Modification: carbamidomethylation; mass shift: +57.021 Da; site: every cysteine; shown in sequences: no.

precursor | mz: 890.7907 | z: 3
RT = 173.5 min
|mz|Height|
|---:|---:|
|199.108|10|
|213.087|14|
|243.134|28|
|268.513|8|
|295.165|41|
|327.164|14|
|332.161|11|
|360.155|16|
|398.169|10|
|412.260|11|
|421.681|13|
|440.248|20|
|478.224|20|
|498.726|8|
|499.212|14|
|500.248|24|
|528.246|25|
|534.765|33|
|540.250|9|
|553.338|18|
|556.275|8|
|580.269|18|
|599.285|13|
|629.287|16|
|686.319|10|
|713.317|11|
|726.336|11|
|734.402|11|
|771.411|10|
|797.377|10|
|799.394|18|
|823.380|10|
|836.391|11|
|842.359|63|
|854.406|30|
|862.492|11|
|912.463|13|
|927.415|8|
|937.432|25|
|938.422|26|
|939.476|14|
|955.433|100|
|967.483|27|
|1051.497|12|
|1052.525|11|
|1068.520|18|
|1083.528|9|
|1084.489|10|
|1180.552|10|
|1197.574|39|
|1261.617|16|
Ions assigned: y2 295.165 | y7 734.402 | b4 398.169 | b5 499.212 | b7 713.317 | b8 842.359 | b9 955.433 | b10 1068.520 | b11 1197.574 | b6-H2O 580.269 | b9-H2O 937.432 | b9-NH3 938.422 | b10-NH3 1051.497 | b11-NH3 1180.552 | int PT 199.108 | int PD 213.087 | int EL 243.134 | int PTAG 327.164 | int PDF 360.155 | int PTAGI 440.248 | int PAPDF 528.246 | int PTAGII 553.338
Top candidate: NPDATVDELIELVPAPDFPTAGIIY
ID confidence: very likely
Modified residues: none
Molecular formula: C123H188N26O40
Precursor error: +1.0 ppm
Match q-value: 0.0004
Protein: DNA gyrase subunit A (gyrA, Q1LQH7)
Position in protein: 200-224
Neutral mass: 2669.350 Da
Termini: one end was not made by the enzyme
Order not shown by the fragments: N1-A4, V6-D7, L12-F18, P19-I23, I24-Y25

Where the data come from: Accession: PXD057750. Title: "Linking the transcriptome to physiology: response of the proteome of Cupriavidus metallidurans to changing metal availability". Source organism: Cupriavidus metallidurans CH34. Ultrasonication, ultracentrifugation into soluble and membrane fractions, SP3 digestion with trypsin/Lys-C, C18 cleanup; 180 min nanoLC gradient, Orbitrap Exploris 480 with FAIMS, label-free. Conditions of this sample: medium: Tris-buffered mineral salt medium with sodium gluconate. The digest was prepared with trypsin. Acquired on Orbitrap Exploris 480 with HCD.